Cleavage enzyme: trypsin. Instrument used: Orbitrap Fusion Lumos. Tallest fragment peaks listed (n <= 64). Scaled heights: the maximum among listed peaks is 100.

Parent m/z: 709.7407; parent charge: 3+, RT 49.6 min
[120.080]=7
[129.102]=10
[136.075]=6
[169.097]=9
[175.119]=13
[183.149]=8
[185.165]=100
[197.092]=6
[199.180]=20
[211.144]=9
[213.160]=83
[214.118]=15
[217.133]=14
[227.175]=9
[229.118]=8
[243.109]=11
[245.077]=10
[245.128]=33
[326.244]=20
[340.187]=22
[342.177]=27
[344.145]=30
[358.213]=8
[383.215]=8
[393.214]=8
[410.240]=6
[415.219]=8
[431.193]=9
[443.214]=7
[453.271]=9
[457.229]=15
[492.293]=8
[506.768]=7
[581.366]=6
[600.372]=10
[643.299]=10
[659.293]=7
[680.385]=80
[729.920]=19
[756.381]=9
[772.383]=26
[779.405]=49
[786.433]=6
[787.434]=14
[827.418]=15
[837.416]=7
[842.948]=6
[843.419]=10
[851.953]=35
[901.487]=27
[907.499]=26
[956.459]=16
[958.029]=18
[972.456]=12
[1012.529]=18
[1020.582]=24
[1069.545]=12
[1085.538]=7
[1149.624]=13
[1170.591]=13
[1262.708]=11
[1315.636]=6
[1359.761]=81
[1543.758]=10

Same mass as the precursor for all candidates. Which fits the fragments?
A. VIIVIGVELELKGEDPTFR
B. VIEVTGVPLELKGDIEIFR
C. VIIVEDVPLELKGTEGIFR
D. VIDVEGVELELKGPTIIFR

Answer: C
Series b and y, matched ions: 6 for A, 3 for B, 16 for C and 3 for D.

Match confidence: 99%
Annotated peaks: 175.119 y1, 492.293 y4, 779.405 y7, 907.499 y8, 1020.582 y9, 1149.624 y10, 1262.708 y11, 1359.761 y12, 680.385 y12(2+), 729.920 y13(2+), 787.434 y14(2+), 851.953 y15(2+), 901.487 y16(2+), 958.029 y17(2+), 213.160 b2, 326.244 b3, 842.948 y15-H2O(2+), 185.165 a2, 183.149 internal PL-CO, 199.180 internal II-CO, 211.144 internal PL, 227.175 internal II, 229.118 internal VE, 245.077 internal ED, 340.187 internal PLE, 344.145 internal VED, 443.214 internal VEDV, 453.271 internal PLEL, 457.229 internal IVED, 581.366 internal PLELK, 120.080 imm(F)
Probable co-eluting peptide: VNQIGSLTETLEAIEM[+15.9949]AHR (3+), giving 214.118 b2, 342.177 b3, 383.215 y3, 659.293 y5, 843.419 y7, 972.456 y8, 1085.538 y9, 1315.636 y11